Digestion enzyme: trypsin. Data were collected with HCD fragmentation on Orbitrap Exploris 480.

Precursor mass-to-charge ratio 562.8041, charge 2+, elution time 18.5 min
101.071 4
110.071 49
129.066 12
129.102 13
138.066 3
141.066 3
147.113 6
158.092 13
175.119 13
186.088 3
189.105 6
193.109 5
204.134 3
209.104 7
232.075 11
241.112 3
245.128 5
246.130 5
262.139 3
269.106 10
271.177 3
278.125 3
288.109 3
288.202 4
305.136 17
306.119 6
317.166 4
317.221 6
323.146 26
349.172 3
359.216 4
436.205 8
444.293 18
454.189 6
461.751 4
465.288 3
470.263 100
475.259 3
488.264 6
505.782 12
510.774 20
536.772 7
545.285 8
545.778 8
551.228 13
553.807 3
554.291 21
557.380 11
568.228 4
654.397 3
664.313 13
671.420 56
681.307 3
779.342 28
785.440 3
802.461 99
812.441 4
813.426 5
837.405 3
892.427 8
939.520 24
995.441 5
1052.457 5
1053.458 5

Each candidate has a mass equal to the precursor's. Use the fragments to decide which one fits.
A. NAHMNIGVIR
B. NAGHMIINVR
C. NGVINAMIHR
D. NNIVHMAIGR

Answer: A
The number of matched b and y ions is 14 for A, 5 for B, 3 for C and 2 for D.

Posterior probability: 99%
Fragment ions:
- 110.071: immonium H
- 158.092: a2
- 175.119: y1
- 186.088: b2
- 209.104: int AH
- 241.112: int HM-CO
- 269.106: int HM
- 271.177: y2-NH3
- 288.202: y2
- 305.136: b3-H2O
- 306.119: b3-NH3
- 323.146: b3
- 444.293: y4
- 454.189: b4
- 461.751: y8-NH3²⁺
- 470.263: y8²⁺
- 505.782: y9²⁺
- 554.291: precursor-NH3²⁺
- 557.380: y5
- 568.228: b5
- 654.397: y6-NH3
- 671.420: y6
- 785.440: y7-NH3
- 802.461: y7
- 837.405: b8
- 939.520: y8
Likely interfering peptide: AGCLDIDSSDK [z=2] - b2 129.066, y1 147.113, b3 232.075, y2 262.139, y3 349.172, y4 436.205, y5 551.228, y6 664.313, y7 779.342, y8 892.427, y9 995.441, y10 1052.457